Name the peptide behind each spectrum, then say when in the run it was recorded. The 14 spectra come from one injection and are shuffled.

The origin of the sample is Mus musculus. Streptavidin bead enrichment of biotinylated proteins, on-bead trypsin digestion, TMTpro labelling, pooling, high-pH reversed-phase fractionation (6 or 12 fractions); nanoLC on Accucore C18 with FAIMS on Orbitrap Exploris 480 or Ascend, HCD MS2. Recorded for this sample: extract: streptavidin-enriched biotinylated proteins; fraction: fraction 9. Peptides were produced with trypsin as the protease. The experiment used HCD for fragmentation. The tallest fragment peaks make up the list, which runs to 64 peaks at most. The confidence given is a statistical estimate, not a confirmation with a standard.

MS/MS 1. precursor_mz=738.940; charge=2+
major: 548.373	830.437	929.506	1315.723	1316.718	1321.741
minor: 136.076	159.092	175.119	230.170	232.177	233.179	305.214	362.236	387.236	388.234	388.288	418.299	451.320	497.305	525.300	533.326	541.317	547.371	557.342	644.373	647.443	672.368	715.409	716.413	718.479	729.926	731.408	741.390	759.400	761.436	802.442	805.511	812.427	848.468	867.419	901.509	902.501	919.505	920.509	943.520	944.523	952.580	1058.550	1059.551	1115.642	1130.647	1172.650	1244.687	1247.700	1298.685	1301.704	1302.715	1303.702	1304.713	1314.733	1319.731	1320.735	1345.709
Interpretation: [TMTpro]-GYFSAVPK[TMTpro] - secure
Peak assignments:
y1+ 451.320
y2+ 548.373
y3+ 647.443
y4+ 718.479
y5+ 805.511
y6+ 952.580
y7+ 1115.642
b1+ 362.236
b2+ 525.300
b3+ 672.368
b4+ 759.400
b5+ 830.437
b6+ 929.506
b4-H2O+ 741.390
b5-H2O+ 812.427
a2+ 497.305
a3+ 644.373
a4+ 731.408
a5+ 802.442
a6+ 901.509
Imm-Y 136.076
intact tag 305.214
Retention time: 55.2 min

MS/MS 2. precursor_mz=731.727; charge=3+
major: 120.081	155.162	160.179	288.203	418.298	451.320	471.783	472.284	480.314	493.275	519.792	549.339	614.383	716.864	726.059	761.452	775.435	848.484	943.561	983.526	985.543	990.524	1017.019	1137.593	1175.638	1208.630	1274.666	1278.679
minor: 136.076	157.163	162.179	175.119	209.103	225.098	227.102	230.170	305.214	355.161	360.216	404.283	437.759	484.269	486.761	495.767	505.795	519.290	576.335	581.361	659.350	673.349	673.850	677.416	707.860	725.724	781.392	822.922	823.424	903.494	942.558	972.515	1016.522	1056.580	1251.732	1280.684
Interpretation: [TMTpro]-LMPEQSFAHSFYK[TMTpro] - secure
Peak assignments:
y1+ 451.320
y2+ 614.383
y3+ 761.452
y4+ 848.484
y5+ 985.543
y5++ 493.275
y6+ 1056.580
y11++ 822.922
b1+ 418.298
b2+ 549.339
b4+ 775.435
b5+ 903.494
b6+ 990.524
b7+ 1137.593
b8+ 1208.630
b9++ 673.349
b10++ 716.864
y5-H2O++ 484.269
y6-H2O++ 519.792
b6-H2O+ 972.515
b10-H2O++ 707.860
b11-H2O++ 781.392
precursor-H2O+++ 725.724
precursor-NH3+++ 726.059
int(AH) 209.103
int(HS) 225.098
int(PE) 227.102
int(PEQ) 355.161
Imm-F 120.081
Imm-Y 136.076
intact tag 305.214
b9++ iso1 673.850
y11++ iso1 823.424
Retention time: 69.7 min

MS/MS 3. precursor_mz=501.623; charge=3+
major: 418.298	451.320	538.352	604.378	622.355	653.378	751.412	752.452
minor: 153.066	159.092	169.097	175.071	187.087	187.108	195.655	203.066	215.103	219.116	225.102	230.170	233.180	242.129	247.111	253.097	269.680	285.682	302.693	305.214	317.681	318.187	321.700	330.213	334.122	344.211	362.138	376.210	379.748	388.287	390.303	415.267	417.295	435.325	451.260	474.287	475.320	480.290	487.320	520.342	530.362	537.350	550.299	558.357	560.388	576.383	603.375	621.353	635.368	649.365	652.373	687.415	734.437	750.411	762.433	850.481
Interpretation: [TMTpro]-IWM[Oxidation]VDSK[TMTpro] - secure
Peak assignments:
y1+ 451.320
y2+ 538.352
y2++ 269.680
y3+ 653.378
y4+ 752.452
b1+ 418.298
b2+ 604.378
b3+ 751.412
b4+ 850.481
y2-H2O+ 520.342
y3-H2O+ 635.368
y3-H2O++ 318.187
y4-H2O+ 734.437
b3-CH4SO+ 687.415
a1+ 390.303
a2+ 576.383
precursor-CH4SO+++ 480.290
int(DS-CO) 175.071
int(VD-CO) 187.108
int(DS) 203.066
int(VD) 215.103
int(M[Oxidation]V-CO) 219.116
int(M[Oxidation]V) 247.111
int(WM[Oxidation]) 334.122
int(M[Oxidation]VD) 362.138
Imm-W 159.092
intact tag 305.214
Retention time: 58.0 min

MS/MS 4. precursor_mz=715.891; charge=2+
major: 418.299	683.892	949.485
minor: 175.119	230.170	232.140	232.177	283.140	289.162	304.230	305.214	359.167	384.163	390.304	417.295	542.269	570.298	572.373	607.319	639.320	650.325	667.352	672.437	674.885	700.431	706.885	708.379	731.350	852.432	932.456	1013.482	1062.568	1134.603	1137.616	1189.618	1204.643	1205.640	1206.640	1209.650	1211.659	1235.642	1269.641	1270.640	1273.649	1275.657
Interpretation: [TMTpro]-LPGQPPASM[Oxidation]GR - secure
Peak assignments:
y1+ 175.119
y2+ 232.140
y7+ 731.350
y10+ 1013.482
b1+ 418.299
b3+ 572.373
b4+ 700.431
y6-CH4SO+ 570.298
y7-CH4SO+ 667.352
y9-CH4SO+ 852.432
y10-CH4SO+ 949.485
a1+ 390.304
a4+ 672.437
precursor-CH4SO++ 683.892
precursor-H2O++ 706.885
int(PGQ) 283.140
intact tag 305.214
Retention time: 23.7 min

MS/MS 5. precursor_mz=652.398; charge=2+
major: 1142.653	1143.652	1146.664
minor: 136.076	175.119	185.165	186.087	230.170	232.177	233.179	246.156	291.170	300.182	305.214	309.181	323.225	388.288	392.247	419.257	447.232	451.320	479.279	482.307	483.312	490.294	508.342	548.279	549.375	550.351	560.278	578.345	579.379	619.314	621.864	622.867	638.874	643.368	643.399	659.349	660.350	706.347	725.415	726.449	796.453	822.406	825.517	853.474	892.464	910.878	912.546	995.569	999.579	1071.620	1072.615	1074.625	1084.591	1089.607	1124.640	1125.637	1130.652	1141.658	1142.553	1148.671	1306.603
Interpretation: [TMTpro]-SSVFAGK[TMTpro] - secure
Peak assignments:
y1+ 451.320
y2+ 508.342
y3+ 579.379
y4+ 726.449
y5+ 825.517
y6+ 912.546
b1+ 392.247
b2+ 479.279
b3+ 578.345
b4+ 725.415
b5+ 796.453
b6+ 853.474
a3+ 550.351
precursor-H2O++ 643.399
intact tag 305.214
Retention time: 38.6 min

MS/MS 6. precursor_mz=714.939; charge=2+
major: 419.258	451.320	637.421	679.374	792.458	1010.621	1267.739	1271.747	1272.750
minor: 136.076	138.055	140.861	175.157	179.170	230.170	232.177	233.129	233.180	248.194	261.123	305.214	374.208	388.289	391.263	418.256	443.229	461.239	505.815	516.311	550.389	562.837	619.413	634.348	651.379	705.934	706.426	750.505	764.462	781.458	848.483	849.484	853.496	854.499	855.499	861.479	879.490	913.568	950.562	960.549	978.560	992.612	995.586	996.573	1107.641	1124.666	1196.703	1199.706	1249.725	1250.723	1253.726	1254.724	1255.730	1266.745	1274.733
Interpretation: [TMTpro]-NPYLSVK[TMTpro] - secure
Peak assignments:
y1+ 451.320
y2+ 550.389
y3+ 637.421
y4+ 750.505
y5+ 913.568
y6+ 1010.621
y6++ 505.815
b1+ 419.258
b2+ 516.311
b3+ 679.374
b4+ 792.458
b5+ 879.490
b6+ 978.560
y3-H2O+ 619.413
y6-H2O+ 992.612
b5-H2O+ 861.479
b6-H2O+ 960.549
a1+ 391.263
a3+ 651.379
a4+ 764.462
a6+ 950.562
precursor-H2O++ 705.934
precursor-NH3++ 706.426
int(PY-CO) 233.129
int(PY) 261.123
int(PYL) 374.208
int(PYLS) 461.239
Imm-Y 136.076
intact tag 305.214
Retention time: 48.7 min

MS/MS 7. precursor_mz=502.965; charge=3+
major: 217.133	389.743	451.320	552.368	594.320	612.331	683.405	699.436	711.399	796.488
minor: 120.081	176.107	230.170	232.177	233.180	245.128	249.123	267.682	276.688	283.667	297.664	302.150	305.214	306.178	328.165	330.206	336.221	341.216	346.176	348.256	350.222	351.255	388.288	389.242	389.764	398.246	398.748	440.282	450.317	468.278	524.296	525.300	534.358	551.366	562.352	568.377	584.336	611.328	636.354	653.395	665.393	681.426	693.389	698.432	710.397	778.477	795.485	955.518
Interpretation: [TMTpro]-YGSVPFTK[TMTpro] - secure
Peak assignments:
y1+ 451.320
y2+ 552.368
y2++ 276.688
y3+ 699.436
y3++ 350.222
y4+ 796.488
y4++ 398.748
b1+ 468.278
b2+ 525.300
b3+ 612.331
b4+ 711.399
b6+ 955.518
y2-H2O+ 534.358
y2-H2O++ 267.682
y3-H2O+ 681.426
y3-H2O++ 341.216
y4-H2O+ 778.477
y4-H2O++ 389.743
b3-H2O+ 594.320
b4-H2O+ 693.389
a1+ 440.282
a3+ 584.336
a4+ 683.405
int(PF-CO) 217.133
int(PF) 245.128
int(FT) 249.123
int(PFT-H2O) 328.165
int(PFT) 346.176
Imm-F 120.081
intact tag 305.214
Retention time: 54.9 min

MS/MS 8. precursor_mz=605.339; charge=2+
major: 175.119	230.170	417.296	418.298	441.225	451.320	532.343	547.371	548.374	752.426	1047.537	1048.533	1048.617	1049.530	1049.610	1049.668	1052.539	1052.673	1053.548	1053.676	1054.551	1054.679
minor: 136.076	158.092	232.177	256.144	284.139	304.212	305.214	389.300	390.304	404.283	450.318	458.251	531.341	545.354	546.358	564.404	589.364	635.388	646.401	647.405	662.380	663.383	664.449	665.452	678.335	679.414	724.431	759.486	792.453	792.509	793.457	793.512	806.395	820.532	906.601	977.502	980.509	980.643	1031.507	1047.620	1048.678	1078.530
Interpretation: [TMTpro]-VQGYPWR - probable
Peak assignments:
y1+ 175.119
y3+ 458.251
y5+ 678.335
y6+ 806.395
b1+ 404.283
b2+ 532.343
b3+ 589.364
b4+ 752.426
y1-NH3+ 158.092
y3-NH3+ 441.225
a4+ 724.431
Imm-Y 136.076
intact tag 305.214
Retention time: 40.7 min

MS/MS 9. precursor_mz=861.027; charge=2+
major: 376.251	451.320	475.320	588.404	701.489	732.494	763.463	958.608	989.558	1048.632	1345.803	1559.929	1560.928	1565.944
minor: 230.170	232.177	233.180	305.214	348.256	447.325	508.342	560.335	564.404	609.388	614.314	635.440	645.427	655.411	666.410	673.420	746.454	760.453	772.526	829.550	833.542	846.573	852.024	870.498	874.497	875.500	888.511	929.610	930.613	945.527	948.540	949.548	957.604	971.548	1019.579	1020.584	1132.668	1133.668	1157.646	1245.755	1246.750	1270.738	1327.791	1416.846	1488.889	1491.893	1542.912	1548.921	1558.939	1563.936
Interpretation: [TMTpro]-APSISQTPALK[TMTpro] - secure
Peak assignments:
y1+ 451.320
y2+ 564.404
y3+ 635.440
y4+ 732.494
y5+ 833.542
y7+ 1048.632
y10+ 1345.803
b1+ 376.251
b3+ 560.335
b4+ 673.420
b5+ 760.453
b6+ 888.511
b7+ 989.558
b9+ 1157.646
b10+ 1270.738
y10-H2O+ 1327.791
b4-H2O+ 655.411
b6-H2O+ 870.498
b7-H2O+ 971.548
a1+ 348.256
a4+ 645.427
precursor-H2O++ 852.024
int(PSISQT) 614.314
intact tag 305.214
Retention time: 51.1 min

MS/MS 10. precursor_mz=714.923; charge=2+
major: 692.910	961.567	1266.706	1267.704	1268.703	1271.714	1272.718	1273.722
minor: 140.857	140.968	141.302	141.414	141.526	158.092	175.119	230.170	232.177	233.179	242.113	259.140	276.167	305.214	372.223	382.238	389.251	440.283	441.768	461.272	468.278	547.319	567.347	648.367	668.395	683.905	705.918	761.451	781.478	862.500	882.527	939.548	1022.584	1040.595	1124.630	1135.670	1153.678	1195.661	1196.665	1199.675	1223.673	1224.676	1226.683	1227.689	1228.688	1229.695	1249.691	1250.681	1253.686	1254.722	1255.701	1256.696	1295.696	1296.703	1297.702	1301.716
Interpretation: [TMTpro]-YVTLTGTITR - secure
Peak assignments:
y1+ 175.119
y2+ 276.167
y3+ 389.251
y5+ 547.319
y6+ 648.367
y7+ 761.451
y8+ 862.500
y9+ 961.567
b1+ 468.278
b2+ 567.347
b3+ 668.395
b4+ 781.478
b5+ 882.527
b6+ 939.548
b7+ 1040.595
b8+ 1153.678
b9+ 1254.722
y1-NH3+ 158.092
y2-NH3+ 259.140
y3-NH3+ 372.223
b7-H2O+ 1022.584
b8-H2O+ 1135.670
a1+ 440.283
precursor-H2O++ 705.918
intact tag 305.214
Retention time: 54.5 min

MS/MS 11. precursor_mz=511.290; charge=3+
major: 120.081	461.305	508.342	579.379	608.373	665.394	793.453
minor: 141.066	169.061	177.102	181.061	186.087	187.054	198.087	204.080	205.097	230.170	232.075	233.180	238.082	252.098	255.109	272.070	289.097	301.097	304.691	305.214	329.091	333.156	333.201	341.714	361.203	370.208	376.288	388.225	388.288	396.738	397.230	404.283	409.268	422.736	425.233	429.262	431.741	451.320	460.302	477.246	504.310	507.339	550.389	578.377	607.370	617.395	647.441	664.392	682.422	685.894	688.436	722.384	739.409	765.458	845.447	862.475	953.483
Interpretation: [TMTpro]-VGFGQC[Carbamidomethyl]AGK[TMTpro] - secure
Peak assignments:
y1+ 451.320
y2+ 508.342
y3+ 579.379
y4+ 739.409
y4++ 370.208
b1+ 404.283
b2+ 461.305
b3+ 608.373
b4+ 665.394
b5+ 793.453
b6+ 953.483
y4-NH3+ 722.384
a1+ 376.288
a5+ 765.458
int(GF-CO) 177.102
int(GQ) 186.087
int(C[Carbamidomethyl]A-CO) 204.080
int(GF) 205.097
int(C[Carbamidomethyl]A) 232.075
int(QC[Carbamidomethyl]) 289.097
int(FGQ) 333.156
Imm-F 120.081
intact tag 305.214
Retention time: 38.1 min

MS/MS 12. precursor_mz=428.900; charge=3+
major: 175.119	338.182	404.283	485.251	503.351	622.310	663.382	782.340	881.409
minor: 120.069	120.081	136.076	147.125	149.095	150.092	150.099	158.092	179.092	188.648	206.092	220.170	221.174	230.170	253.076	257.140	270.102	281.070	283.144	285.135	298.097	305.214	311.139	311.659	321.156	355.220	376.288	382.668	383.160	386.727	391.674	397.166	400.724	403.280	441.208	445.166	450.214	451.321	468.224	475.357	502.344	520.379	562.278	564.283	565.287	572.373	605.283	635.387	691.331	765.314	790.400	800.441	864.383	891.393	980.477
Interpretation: [TMTpro]-VVC[Carbamidomethyl]HFYR - secure
Peak assignments:
y1+ 175.119
y2+ 338.182
y3+ 485.251
y4+ 622.310
y4++ 311.659
y5+ 782.340
y5++ 391.674
y6+ 881.409
y6++ 441.208
b1+ 404.283
b2+ 503.351
b3+ 663.382
b4+ 800.441
b4++ 400.724
y1-NH3+ 158.092
y2-NH3+ 321.156
y3-NH3+ 468.224
y4-NH3+ 605.283
y5-NH3+ 765.314
y5-NH3++ 383.160
y6-NH3+ 864.383
a1+ 376.288
a2+ 475.357
a3+ 635.387
int(HF-CO) 257.140
int(C[Carbamidomethyl]H-CO) 270.102
int(FY-CO) 283.144
int(HF) 285.135
int(C[Carbamidomethyl]H) 298.097
int(FY) 311.139
int(VC[Carbamidomethyl]H) 397.166
int(C[Carbamidomethyl]HF) 445.166
Imm-F 120.081
Imm-Y 136.076
intact tag 305.214
Retention time: 29.1 min

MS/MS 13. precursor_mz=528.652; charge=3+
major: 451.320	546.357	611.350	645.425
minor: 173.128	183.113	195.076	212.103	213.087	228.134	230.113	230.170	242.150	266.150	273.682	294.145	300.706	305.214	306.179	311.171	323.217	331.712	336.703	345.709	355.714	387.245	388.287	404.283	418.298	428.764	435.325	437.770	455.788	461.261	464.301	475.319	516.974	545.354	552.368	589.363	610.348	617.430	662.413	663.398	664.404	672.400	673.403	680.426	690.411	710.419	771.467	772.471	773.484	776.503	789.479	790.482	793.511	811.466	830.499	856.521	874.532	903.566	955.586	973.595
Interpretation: [TMTpro]-LQVQTVC[Carbamidomethyl]K[TMTpro] - secure
Peak assignments:
y1+ 451.320
y2+ 611.350
y2++ 306.179
y3+ 710.419
y3++ 355.714
y4+ 811.466
b1+ 418.298
b2+ 546.357
b3+ 645.425
b4+ 773.484
b5+ 874.532
b6+ 973.595
y5-H2O++ 461.261
b5-H2O+ 856.521
b6-H2O+ 955.586
a3+ 617.430
int(QT-H2O) 212.103
int(QV) 228.134
int(QT) 230.113
intact tag 305.214
Retention time: 45.1 min

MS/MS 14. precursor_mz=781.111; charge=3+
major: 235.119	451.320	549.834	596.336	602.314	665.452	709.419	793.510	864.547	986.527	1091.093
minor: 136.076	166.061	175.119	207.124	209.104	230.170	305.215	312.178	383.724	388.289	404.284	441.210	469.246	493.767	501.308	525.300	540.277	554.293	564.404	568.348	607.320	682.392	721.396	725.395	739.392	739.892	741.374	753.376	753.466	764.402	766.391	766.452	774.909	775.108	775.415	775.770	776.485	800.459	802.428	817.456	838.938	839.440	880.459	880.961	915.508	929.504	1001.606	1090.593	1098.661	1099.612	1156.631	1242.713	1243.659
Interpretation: [TMTpro]-GYAIGYGIGSPHAQTIK[TMTpro] - secure
Peak assignments:
y1+ 451.320
y2+ 564.404
y3+ 665.452
y4+ 793.510
y5+ 864.547
y6+ 1001.606
y6++ 501.308
y7+ 1098.661
y7++ 549.834
y9+ 1242.713
b2+ 525.300
b3+ 596.336
b4+ 709.419
b6+ 929.504
b7+ 986.527
b8+ 1099.612
b9+ 1156.631
b10+ 1243.659
b12++ 739.392
b13++ 774.909
b14++ 838.938
y4-NH3+ 776.485
b15-H2O++ 880.459
precursor-H2O+++ 775.108
int(PH-CO) 207.124
int(HA) 209.104
int(PH) 235.119
Imm-Y 136.076
intact tag 305.215
b12++ iso1 739.892
b13++ iso1 775.415
b14++ iso1 839.440
b15-H2O++ iso1 880.961
Retention time: 57.2 min